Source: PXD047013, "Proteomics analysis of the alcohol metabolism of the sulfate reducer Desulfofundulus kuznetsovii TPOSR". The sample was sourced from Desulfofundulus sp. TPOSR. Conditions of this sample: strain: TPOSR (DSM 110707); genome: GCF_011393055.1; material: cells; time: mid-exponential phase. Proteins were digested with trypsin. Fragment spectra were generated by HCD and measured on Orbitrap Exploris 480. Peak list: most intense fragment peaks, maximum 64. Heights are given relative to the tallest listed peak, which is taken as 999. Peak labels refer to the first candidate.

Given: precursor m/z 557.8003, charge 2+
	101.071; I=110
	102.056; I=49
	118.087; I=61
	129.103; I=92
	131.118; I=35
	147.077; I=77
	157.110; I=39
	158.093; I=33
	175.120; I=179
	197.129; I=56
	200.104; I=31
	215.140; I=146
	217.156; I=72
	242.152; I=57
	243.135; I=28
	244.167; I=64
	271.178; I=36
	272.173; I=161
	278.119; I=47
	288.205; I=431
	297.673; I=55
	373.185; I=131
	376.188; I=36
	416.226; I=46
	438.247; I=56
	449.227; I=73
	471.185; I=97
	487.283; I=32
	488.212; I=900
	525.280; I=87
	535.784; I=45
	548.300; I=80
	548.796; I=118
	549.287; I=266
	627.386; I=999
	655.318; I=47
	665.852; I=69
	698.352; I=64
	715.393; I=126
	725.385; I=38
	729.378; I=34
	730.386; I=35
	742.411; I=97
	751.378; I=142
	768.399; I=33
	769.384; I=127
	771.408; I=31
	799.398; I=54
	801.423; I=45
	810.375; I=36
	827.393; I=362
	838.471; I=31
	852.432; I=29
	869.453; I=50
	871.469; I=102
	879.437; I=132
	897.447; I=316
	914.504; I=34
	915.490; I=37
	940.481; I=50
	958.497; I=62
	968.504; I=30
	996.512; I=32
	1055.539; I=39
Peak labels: 102.06 = imm(E), 157.11 = y1-H2O+, 158.09 = y1-NH3+, 175.12 = y1+, 215.14 = int LE-CO, 243.14 = int LE, 271.18 = y2-NH3+, 288.21 = y2+, 373.19 = b3+, 471.19 = b4-NH3+, 488.21 = b4+, 548.80 = prec-H2O++, 549.29 = prec-NH3++, 627.39 = y5+, 698.35 = b6+, 725.39 = y6-NH3+, 742.41 = y6+, 799.40 = a7+, 827.39 = b7+, 940.48 = b8+, 958.50 = y8+
Candidate: RTDDPLEIR
Chance of being right: 99%
Mods: none; Monoisotopic mass: 1113.5778 Da; Mass error: +7.4 ppm; Bonds covered: 6 of 8; Protein match: Fatty-acyl-CoA synthase (SAMN02745219_01463, A0A1M6FGX7); Protein positions: 351-359; Precursor neutral mass: 1113.586 Da; Termini: one end was not made by the enzyme; Residues the ladder does not order: T2-D3, P5-L6